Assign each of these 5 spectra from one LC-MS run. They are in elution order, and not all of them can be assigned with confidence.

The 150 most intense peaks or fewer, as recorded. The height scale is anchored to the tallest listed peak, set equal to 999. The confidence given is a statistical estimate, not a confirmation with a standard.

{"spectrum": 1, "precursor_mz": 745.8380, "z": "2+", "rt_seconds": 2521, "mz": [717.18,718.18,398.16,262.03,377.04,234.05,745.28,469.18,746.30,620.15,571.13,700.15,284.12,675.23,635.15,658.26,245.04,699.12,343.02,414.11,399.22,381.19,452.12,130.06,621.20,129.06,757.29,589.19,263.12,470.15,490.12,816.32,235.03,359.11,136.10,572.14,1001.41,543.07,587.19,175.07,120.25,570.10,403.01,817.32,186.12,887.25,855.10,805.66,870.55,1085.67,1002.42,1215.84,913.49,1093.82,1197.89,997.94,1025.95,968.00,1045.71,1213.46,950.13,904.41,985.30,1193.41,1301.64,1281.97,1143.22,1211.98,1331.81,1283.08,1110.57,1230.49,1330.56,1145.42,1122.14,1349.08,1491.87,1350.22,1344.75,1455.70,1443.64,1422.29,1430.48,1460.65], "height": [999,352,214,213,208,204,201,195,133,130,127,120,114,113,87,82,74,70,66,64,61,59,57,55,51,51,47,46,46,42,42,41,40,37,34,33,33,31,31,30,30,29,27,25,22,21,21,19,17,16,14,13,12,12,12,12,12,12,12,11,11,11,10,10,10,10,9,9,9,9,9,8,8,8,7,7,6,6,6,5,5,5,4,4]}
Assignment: NFDLNAVPC(+47.98)ANHK (strong)
Mods: trioxidation on C9; Mass error: -0.4 ppm; Protein: acetyl-CoA carboxylase (LOC108715603, A0A1L8HZX3)
Ions assigned:
129.06  y1-18
130.06  y1-17
234.05  a2
245.04  b2-17
262.03  b2
284.12  y2
377.04  b3
381.19  y3-17
398.16  y3
399.22  y3 isotope
452.12  y4-17
469.18  y4
470.15  y4 isotope
490.12  b4
587.19  b5-17
620.15  y5
621.20  y5 isotope
658.26  b6-17
675.23  b6
699.12  y6-18
700.15  y6-17
717.18  y6
718.18  y6 isotope
757.29  b7-17
816.32  y7
817.32  y7 isotope
887.25  y8
1001.41  y9
1002.42  y9 isotope

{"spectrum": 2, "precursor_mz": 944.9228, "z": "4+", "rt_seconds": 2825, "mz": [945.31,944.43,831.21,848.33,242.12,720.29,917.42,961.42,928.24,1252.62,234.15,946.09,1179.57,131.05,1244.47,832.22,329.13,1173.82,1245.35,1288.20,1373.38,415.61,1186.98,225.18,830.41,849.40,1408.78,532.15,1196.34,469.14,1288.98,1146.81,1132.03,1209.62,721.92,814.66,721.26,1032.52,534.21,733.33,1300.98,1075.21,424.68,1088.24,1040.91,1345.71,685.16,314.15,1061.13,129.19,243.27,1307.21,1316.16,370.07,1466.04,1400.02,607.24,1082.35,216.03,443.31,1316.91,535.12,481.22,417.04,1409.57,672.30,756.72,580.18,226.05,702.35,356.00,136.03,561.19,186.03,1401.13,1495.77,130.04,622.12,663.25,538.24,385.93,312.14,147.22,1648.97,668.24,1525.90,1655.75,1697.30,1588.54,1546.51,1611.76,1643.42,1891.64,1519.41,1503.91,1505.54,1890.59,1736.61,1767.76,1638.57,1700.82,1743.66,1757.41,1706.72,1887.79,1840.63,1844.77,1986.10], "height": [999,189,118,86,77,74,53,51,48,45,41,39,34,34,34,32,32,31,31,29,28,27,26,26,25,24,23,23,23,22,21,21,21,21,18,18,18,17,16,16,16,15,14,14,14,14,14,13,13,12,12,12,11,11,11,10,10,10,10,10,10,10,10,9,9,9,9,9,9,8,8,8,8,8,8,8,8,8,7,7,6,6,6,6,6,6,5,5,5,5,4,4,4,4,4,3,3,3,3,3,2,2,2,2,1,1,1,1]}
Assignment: LQSPELEEEYGEKHMN(+0.98)GGVEEDENAIQGENSVSK (moderate)
Ions assigned:
136.03  immonium Y
147.22  y1
234.15  y2
242.12  b2
312.14  b3-17
329.13  b3
424.68  y8^2+
481.22  y9^2+
534.21  y5
538.24  b5-17
663.25  y6
668.24  b6
702.35  y7-18
720.29  y7
721.26  y7 isotope
830.41  y8-18
848.33  y8
849.40  y8 isotope
961.42  y9
1032.52  y10
1186.98  y22^2+
1307.21  b23-18^2+
1316.16  b23^2+
1373.38  b24^2+
1408.78  b25^2+
1611.76  y29^2+

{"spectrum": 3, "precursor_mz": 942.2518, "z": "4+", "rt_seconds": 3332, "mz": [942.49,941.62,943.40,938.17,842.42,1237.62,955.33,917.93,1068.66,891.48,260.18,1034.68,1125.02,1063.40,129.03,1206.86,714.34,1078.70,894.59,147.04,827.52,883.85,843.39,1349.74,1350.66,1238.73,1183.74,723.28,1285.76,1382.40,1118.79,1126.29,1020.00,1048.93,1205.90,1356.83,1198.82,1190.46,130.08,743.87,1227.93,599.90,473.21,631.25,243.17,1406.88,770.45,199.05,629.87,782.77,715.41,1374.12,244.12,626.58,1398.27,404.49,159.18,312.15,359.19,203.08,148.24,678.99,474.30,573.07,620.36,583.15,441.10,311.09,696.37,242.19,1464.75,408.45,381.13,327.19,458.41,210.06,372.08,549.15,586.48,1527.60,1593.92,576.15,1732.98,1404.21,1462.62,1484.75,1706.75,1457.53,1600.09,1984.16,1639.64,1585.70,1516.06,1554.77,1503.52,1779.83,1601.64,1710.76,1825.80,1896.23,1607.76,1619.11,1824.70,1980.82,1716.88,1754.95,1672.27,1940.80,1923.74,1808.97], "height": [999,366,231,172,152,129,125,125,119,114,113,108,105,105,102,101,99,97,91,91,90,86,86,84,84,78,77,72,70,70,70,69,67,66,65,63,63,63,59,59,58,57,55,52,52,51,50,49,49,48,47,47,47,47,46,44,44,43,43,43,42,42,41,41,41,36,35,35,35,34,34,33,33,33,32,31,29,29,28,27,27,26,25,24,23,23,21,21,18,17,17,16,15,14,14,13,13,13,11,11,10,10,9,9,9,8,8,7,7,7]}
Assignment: TTVSNKPAQGISKKPATVGN(+0.98)GEDESAELIQQINVLK (weak)
Ions assigned:
129.03  y1-18
147.04  y1
203.08  b2
242.19  y2-18
260.18  y2
359.19  y3
473.21  y4
549.15  b11^2+
586.48  y5
631.25  b6
696.37  y6-18
714.34  y6
715.41  y6 isotope
723.28  b22^3+
842.42  y7
843.39  y7 isotope
955.33  y8
1020.00  b21^2+
1068.66  y9
1205.90  b24^2+
1227.93  y23^2+
1349.74  b27^2+
1462.62  b29^2+
1484.75  y13
1710.76  y15-18
1732.98  y33^2+
1808.97  b18
1940.80  y18-17
1980.82  b20

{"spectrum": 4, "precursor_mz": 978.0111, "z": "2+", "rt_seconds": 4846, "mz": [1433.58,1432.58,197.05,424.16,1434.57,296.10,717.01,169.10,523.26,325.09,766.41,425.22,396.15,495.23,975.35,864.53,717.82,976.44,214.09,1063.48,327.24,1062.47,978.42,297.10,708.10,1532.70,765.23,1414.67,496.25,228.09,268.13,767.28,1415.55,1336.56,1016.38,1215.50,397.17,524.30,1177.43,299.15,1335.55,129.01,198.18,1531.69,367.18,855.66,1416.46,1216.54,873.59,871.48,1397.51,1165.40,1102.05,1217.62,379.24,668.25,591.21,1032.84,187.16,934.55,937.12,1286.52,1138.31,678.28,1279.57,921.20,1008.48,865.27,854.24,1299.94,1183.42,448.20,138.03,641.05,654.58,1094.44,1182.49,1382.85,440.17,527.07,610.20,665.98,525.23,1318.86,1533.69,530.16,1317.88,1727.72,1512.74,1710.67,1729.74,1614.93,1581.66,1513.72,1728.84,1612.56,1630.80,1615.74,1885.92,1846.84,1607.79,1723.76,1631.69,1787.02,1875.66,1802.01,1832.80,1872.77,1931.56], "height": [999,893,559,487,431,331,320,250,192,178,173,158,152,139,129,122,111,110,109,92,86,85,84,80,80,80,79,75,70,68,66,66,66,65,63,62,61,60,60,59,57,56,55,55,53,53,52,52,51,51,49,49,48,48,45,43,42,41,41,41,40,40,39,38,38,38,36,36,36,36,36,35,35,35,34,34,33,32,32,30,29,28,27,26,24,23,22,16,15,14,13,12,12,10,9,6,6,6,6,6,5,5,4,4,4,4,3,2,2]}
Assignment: AGVPVVPGTDSPISCLTE(+14.02)AK (weak) / AGVPVVPGTDSPISCLTEAK(+14.02) (very weak)
Ions assigned, assuming the first:
228.09  b3
325.09  b4
396.15  a5
424.16  b5
425.22  b5 isotope
495.23  a6
523.26  b6
524.30  b6 isotope
668.25  y13^2+
678.28  y6
717.01  y14^2+
765.23  y7
766.41  y15^2+
864.53  y17^2+
975.35  y9
1062.47  y10
1177.43  y11
1335.55  y13
1414.67  y14-18
1432.58  y14
1433.58  y14 isotope
1531.69  y15

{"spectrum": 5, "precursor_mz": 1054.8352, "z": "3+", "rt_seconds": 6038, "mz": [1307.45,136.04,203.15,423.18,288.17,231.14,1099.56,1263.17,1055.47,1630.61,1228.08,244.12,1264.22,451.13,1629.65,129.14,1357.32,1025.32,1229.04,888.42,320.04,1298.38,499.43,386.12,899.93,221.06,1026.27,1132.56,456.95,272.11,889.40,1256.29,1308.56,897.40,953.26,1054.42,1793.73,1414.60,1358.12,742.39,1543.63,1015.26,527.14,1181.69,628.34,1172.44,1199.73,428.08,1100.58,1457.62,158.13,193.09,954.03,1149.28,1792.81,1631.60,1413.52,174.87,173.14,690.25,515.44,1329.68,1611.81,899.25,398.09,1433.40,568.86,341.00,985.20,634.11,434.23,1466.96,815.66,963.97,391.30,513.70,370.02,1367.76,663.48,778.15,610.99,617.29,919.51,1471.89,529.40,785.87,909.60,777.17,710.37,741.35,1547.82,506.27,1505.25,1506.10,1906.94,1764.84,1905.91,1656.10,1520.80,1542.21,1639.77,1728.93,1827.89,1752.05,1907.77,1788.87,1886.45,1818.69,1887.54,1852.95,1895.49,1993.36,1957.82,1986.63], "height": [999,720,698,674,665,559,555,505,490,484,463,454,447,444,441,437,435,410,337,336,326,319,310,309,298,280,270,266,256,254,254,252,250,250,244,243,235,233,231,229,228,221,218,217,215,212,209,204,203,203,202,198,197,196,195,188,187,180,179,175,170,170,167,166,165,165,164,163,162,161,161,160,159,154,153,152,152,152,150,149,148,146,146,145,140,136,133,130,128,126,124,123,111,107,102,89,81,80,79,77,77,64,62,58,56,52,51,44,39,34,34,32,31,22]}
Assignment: MVGYVSAGTVEYLYSEDGS(-18.01)FHFLELNPR (weak) / MVGYVSAGTVEYLYSED(-18.01)GSFHFLELNPR (very weak) / MVGYVSAGTVEYLYS(-18.01)EDGSFHFLELNPR (very weak)
Protein: acetyl-CoA carboxylase (LOC108715603, A0A1L8HZX3)
Ions assigned, assuming the first:
136.04  immonium Y
174.87  y1
203.15  a2
231.14  b2
272.11  y2
288.17  b3
386.12  y3
451.13  b4
499.43  y4
628.34  y5
690.25  b7-18 or y17^3+
741.35  y6
815.66  y14^2+
888.42  y7
897.40  y15^2+
953.26  y16^2+ or y25-18^3+
1025.32  y8
1026.27  y8 isotope
1099.56  y18^2+
1149.28  y19^2+
1172.44  y9
1199.73  y20^2+
1228.08  y21^2+
1298.38  y11
1307.45  y23^2+
1413.52  y12
1457.62  y26-18^2+
1466.96  y26^2+
1629.65  y14
1630.61  y14 isotope
1792.81  y15
1793.73  y15 isotope
1905.91  y16
1906.94  y16 isotope

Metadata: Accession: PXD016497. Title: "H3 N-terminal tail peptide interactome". Sample: Xenopus laevis. Sample conditions: material: egg extract; extract: biotinylated H3.3 N-terminal tail peptide pull-down, streptavidin beads. The peptides result from digestion with trypsin. MS/MS on Orbitrap Fusion, fragmentation by HCD. MS2 resolution: low (0.5 m/z tolerance).